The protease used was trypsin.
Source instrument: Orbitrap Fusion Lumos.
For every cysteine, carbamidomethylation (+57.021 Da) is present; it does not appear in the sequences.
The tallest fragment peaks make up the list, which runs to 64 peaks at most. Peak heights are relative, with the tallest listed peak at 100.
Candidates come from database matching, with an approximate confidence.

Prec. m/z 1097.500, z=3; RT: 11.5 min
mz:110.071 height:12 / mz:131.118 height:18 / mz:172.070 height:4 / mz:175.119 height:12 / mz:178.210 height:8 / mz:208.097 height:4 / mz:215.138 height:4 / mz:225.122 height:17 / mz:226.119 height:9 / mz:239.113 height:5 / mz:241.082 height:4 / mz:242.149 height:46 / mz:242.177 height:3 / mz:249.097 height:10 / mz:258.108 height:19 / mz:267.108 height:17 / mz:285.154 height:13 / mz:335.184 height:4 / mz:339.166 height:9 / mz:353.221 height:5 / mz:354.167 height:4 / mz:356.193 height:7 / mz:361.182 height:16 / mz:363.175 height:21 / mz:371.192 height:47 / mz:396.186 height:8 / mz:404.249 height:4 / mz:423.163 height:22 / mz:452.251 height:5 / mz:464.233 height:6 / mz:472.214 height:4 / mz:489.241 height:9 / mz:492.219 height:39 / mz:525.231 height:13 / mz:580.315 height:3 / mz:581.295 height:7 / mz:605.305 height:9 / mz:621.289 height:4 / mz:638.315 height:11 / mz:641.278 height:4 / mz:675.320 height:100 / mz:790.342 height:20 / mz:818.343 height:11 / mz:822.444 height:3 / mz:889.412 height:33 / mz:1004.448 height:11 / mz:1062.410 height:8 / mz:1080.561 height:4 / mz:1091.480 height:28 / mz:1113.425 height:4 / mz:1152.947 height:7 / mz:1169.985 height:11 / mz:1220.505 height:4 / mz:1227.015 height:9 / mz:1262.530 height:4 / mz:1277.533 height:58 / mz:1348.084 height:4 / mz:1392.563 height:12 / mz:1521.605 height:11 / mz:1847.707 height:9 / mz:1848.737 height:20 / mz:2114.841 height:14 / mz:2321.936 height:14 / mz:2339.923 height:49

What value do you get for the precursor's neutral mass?
3289.478 Da; that is (m/z − 1.00728) times 3.

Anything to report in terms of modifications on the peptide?
No reportable modification.

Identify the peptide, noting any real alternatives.
IQELNGLALPQHEPNDEDGESDVDWQGER
Conf.: secure, 99%

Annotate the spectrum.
[(110.071, "imm H"), (172.070, "int. NG"), (175.119, "y1"), (225.122, "b2-NH3"), (226.119, "int. PQ"), (239.113, "int. HE-CO"), (242.149, "b2"), (249.097, "int. HE-H2O"), (258.108, "int. QE"), (267.108, "int. HE"), (285.154, "int. LNG"), (354.167, "b3-NH3"), (356.193, "int. NGLA"), (361.182, "y3"), (363.175, "int. PQH"), (371.192, "b3"), (472.214, "y4-NH3"), (489.241, "y4"), (492.219, "int. PQHE"), (580.315, "b5-H2O"), (581.295, "b5-NH3"), (638.315, "b6-NH3"), (675.320, "y5"), (790.342, "y6"), (822.444, "b8-NH3"), (889.412, "y7"), (1004.448, "y8"), (1091.480, "y9"), (1169.985, "y20++"), (1220.505, "y10"), (1277.533, "y11"), (1392.563, "y12"), (1521.605, "y13"), (1847.707, "y16"), (2321.936, "y20-NH3")]

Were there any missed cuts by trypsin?
Count: 0.

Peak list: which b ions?
b2 and b3.

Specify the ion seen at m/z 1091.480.
The peak at m/z 1091.480 is the ion y9, which here means the last 9 residues (SDVDWQGER), charge 1+.

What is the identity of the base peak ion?
The annotation at m/z 675.320 is y5, which stands for the last 5 residues (WQGER), charge 1+.